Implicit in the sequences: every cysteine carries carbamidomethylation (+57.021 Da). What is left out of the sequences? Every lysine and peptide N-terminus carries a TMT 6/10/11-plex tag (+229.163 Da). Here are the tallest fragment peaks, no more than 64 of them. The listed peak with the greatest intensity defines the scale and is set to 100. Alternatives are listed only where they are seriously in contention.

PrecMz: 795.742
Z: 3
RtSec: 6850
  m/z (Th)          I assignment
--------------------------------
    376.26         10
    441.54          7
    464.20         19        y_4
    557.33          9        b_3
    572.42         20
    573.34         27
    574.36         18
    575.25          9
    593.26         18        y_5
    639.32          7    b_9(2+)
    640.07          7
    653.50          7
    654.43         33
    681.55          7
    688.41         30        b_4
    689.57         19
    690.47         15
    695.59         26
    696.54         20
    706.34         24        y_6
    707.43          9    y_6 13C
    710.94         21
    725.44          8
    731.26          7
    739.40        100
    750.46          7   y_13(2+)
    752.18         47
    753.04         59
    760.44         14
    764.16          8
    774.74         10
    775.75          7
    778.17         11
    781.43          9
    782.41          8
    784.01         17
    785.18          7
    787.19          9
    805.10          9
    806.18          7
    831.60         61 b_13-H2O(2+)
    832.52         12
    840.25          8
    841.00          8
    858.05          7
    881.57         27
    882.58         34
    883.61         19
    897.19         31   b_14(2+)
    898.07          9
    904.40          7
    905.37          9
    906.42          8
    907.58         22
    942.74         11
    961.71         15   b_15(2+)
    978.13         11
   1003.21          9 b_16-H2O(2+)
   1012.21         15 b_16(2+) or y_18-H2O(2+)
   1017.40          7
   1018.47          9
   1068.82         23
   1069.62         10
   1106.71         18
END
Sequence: DIVMPTYDLTDSVLETMGR 0.90
Molecular formula: C100[13C]4H170N23[15N]O35S2
Share of listed intensity explained: 23%
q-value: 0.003
Residues the ladder does not order: D1-V3, P5-T6, Y7-L9, T10-V13, T16-R19

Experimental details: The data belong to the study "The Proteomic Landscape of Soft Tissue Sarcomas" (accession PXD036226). The biological material was derived from Homo sapiens. Experimental condition: material: formalin-fixed paraffin-embedded tumour tissue; clinical group: soft tissue sarcoma; mixed: 10 sarcoma patient samples plus pooled reference; fraction: high-pH fraction 04. Proteins were cut into peptides with trypsin. The mass spectrometer used was Orbitrap Fusion Lumos, with CID as the fragmentation method. Expect fragment mass errors of up to 0.5 m/z.